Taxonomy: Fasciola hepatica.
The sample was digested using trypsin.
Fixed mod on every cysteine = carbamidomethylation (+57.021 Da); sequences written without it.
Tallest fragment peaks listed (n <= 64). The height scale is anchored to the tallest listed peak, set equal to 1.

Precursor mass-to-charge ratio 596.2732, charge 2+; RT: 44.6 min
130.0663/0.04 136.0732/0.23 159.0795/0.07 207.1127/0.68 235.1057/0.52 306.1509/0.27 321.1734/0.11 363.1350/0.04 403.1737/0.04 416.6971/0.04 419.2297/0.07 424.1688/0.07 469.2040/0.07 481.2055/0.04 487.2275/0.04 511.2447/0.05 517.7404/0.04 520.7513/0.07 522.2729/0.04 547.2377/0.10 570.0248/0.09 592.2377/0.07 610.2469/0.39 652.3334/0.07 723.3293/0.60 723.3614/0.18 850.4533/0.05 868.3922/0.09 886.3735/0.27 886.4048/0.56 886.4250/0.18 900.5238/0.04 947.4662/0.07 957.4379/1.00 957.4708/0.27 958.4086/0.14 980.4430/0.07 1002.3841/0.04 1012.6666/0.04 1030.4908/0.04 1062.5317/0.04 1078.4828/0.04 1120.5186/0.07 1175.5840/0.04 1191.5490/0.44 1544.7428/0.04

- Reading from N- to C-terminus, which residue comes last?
  Lysine (K).

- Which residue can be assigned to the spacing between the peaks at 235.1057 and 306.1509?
  The spacing comes out at 71.0452. That corresponds to alanine (A), residue mass 71.0371.

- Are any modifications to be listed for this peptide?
  No, nothing to report.

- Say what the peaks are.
  321.1734  y3
481.2055  y4
610.2469  y5
723.3293  y6
886.4048  y7
957.4379  y8
1120.5186  y9
235.1057  b2
306.1509  b3
469.2040  b4
958.4086  b8
592.2377  y5-H2O
868.3922  y7-H2O
207.1127  a2
136.0732  Imm-Y

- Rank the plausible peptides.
  AYAYLECSSK - 99%

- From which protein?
  GTP-binding protein rho2 (D915_002539, A0A4E0RXD6), residues 154 to 163.

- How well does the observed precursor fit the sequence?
  The calculated m/z comes out at 596.2712, for an error of +3.4 ppm.

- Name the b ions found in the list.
  b2, b3, b4 and b8.